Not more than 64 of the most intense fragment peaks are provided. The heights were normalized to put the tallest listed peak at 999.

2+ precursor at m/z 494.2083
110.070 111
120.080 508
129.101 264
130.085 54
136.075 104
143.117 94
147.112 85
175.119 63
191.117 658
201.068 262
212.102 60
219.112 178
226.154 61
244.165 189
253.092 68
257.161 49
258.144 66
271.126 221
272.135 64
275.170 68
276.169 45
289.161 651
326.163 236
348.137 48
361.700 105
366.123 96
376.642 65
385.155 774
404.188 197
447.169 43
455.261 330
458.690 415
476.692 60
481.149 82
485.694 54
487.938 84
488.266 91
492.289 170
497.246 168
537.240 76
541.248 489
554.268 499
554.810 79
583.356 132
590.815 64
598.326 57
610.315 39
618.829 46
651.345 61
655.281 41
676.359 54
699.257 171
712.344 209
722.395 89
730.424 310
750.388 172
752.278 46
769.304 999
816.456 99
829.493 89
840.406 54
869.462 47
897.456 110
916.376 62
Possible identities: {"AFC(+125.05)HDNR": "near certain, 99%"}
Calculated mass: 986.4028 Da; Precursor error: -0.8 ppm; Bonds covered: 6 of 6; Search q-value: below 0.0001; Measured neutral mass: 986.402 Da; Residues the ladder does not order: none
Peak assignments:
| m/z | ion |
|---|---|
| 110.070 | imm(H) |
| 120.080 | imm(F) |
| 175.119 | y(1) |
| 191.117 | a(2) |
| 219.112 | b(2) |
| 253.092 | int(HD) |
| 271.126 | y(4)²⁺ |
| 272.135 | y(2)-NH3 |
| 289.161 | y(2) |
| 366.123 | int(C(+125.05)H) |
| 376.642 | y(5)-NH3²⁺ |
| 385.155 | y(5)²⁺ |
| 404.188 | y(3) |
| 447.169 | b(3) |
| 458.690 | y(6)²⁺ |
| 481.149 | int(C(+125.05)HD) |
| 485.694 | prec-NH3²⁺ |
| 541.248 | y(4) |
| 699.257 | b(5) |
| 752.278 | y(5)-NH3 |
| 769.304 | y(5) |
| 916.376 | y(6) |

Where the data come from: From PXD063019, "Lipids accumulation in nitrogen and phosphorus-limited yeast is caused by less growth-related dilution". Species listed for the study: Yarrowia lipolytica and Rhodotorula toruloides. Experimental condition: strain: IFO0880; material: cells; method: label-free data-dependent acquisition, Orbitrap Fusion Lumos. The proteins were cleaved with trypsin. The spectra were recorded with HCD fragmentation.